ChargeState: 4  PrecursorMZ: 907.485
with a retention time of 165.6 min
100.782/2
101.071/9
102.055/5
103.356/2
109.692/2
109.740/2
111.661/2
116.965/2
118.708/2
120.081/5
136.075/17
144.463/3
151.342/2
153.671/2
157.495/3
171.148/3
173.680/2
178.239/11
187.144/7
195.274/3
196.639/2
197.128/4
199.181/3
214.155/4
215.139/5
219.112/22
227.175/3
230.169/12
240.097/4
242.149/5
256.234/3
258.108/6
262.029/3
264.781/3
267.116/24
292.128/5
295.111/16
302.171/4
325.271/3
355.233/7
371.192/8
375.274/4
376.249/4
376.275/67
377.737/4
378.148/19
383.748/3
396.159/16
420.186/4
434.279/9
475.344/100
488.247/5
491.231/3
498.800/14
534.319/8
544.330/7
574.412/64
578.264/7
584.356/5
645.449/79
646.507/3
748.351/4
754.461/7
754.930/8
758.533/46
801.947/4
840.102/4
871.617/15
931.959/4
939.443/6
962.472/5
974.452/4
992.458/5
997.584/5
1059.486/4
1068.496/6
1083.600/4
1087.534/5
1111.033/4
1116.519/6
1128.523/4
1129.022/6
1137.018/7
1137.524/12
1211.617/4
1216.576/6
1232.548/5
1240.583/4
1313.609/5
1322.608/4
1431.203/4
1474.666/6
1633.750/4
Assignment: YMTISGFQIEETIDRETSGNLEQLLLAVVK(tmt)
Reliability: 0.90
Modified residues: a TMT 6/10/11-plex tag on K30 | Molecular formula: C158[13C]4H265N38[15N]O52S | Explained intensity: 68% | Bonds covered: 9 of 29 | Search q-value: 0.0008 | Source protein: Annexin (ANXA5, A0ABI7XV86) | Position in protein: 215-244 | Organism: Felis catus | Neutral mass: 3625.911 Da | Stretches of unproven order: Y1-M2, I4-N20, L21-L24
Identified fragments: y2 = 475.344, y4 = 645.449, y1 = 376.275, y3 = 574.412, y5 = 758.533, a2 = 267.116, b3-H2O = 378.148, Y immonium = 136.075, b3 = 396.159, b2 = 295.111, y6 = 871.617, tag ion = 230.169, b20²⁺ isotope = 1137.524, Q immonium = 101.071, internal QIE = 371.192, b5-H2O = 578.264, internal TI-CO = 187.144, b20²⁺ = 1137.018, internal QLL = 355.233, internal EQ = 258.108, b23-NH3²⁺ = 1313.609, internal SGF = 292.128, E immonium = 102.055, F immonium = 120.081, internal QI = 242.149, internal TI = 215.139, internal TI-H2O = 197.128, internal SGFQ = 420.186, internal EQ-H2O = 240.097, internal TIS = 302.171, internal QI-CO = 214.155, b4-H2O = 491.231, internal LL = 227.175, internal LL-CO = 199.181

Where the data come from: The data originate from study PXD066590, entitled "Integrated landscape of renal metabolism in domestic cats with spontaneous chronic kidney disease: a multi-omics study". Sample from Felis catus. Sample details: material: kidney medulla. Enzyme used for proteolysis: trypsin. Mass spectrometer: Orbitrap Fusion Lumos.